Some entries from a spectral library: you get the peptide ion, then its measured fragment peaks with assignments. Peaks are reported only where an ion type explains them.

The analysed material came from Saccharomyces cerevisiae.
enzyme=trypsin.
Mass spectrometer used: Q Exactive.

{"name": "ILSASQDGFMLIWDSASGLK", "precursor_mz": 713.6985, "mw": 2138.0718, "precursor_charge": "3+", "mz": [147.112, 159.091, 199.180, 201.121, 203.066, 227.174, 274.102, 317.216, 404.250, 562.314, 677.344, 863.424, 919.438, 976.503, 1032.468, 1050.494, 1089.589], "int": [14, 37, 27, 22, 5, 13, 4, 7, 6, 29, 46, 100, 19, 40, 6, 18, 18], "assignment": ["y1", "imm. W", "a2", "int(LS)", "int(DS)", "b2", "int(DSA)", "y3", "y4", "y6", "y7", "y8", "b9", "y9", "b10-H2O", "b10", "y10"]}
ID confidence: confident

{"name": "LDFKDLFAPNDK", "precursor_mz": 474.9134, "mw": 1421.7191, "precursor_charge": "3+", "mz": [120.081, 129.102, 130.086, 147.112, 201.123, 229.118, 230.077, 237.120, 244.127, 262.138, 276.170, 327.130, 376.181, 473.234, 524.276, 544.271, 691.339, 732.390, 919.442], "int": [100, 54, 7, 19, 12, 8, 29, 4, 4, 14, 4, 7, 6, 58, 6, 19, 11, 13, 13], "assignment": ["imm. F", "y1-H2O", "y1-NH3", "y1", "a2", "b2", "int(ND)", "y4²⁺", "y2-H2O", "y2", "int(FK)", "int(PND)", "b3", "y4", "b9²⁺", "y5", "y6", "b6", "y8"]}
ID confidence: confident

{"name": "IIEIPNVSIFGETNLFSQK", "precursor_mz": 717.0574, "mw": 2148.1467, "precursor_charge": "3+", "mz": [199.181, 227.175, 311.171, 356.217, 362.202, 398.202, 469.301, 509.275, 511.285, 680.394, 837.447, 966.476, 1005.485, 1023.507, 1170.580], "int": [98, 87, 48, 100, 57, 16, 38, 35, 14, 17, 20, 14, 19, 88, 94], "assignment": ["a2", "b2", "int(PNV)", "b3", "y3", "int(PNVS)", "b4", "y4", "int(PNVSI)", "b6", "y7", "y8", "y9-H2O", "y9", "y10"]}
ID confidence: confident

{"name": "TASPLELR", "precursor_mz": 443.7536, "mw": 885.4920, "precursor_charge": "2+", "mz": [70.066, 74.060, 86.097, 145.097, 157.096, 173.092, 175.118, 185.091, 260.123, 288.202, 314.195, 340.187, 348.703, 357.708, 417.243, 530.326, 627.379, 714.412, 785.448], "int": [29, 22, 50, 100, 7, 86, 17, 6, 16, 40, 52, 4, 6, 6, 26, 37, 75, 67, 4], "assignment": ["imm. P", "a1", "imm. L/I", "a2", "int(SP-CO)", "b2", "y1", "int(SP)", "b3", "y2", "y5²⁺", "int(PLE)", "y6-H2O²⁺", "y6²⁺", "y3", "y4", "y5", "y6", "y7"]}
ID confidence: confident

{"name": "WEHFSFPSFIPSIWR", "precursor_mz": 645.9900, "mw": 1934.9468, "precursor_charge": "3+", "mz": [159.091, 175.118, 185.092, 298.177, 329.684, 344.174, 453.184, 474.281, 561.314, 600.249, 640.355, 658.365, 771.446, 806.359, 816.347, 834.350, 918.515, 1000.419, 1147.483, 1165.491], "int": [2, 8, 3, 3, 11, 2, 6, 3, 11, 3, 3, 100, 8, 2, 9, 16, 3, 12, 3, 4], "assignment": ["imm. W", "y1", "int(PS)", "int(IPS)", "y5²⁺", "y2-NH3", "b3", "y3", "y4", "b4", "y5-H2O", "y5", "y6", "a6", "b6-H2O", "b6", "y7", "b8-H2O", "b9-H2O", "b9"]}
ID confidence: confident

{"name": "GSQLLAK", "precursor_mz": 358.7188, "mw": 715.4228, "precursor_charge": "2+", "mz": [60.045, 84.045, 84.081, 86.097, 101.071, 117.066, 129.102, 130.086, 145.060, 147.112, 218.150, 331.233, 444.317, 555.345, 572.376], "int": [15, 44, 61, 100, 44, 28, 75, 31, 24, 94, 39, 20, 28, 16, 9], "assignment": ["imm. S", "imm. Q-NH3", "imm. K-NH3", "imm. L/I", "imm. Q", "a2", "y1-H2O", "y1-NH3", "b2", "y1", "y2", "y3", "y4", "y5-NH3", "y5"]}
ID confidence: confident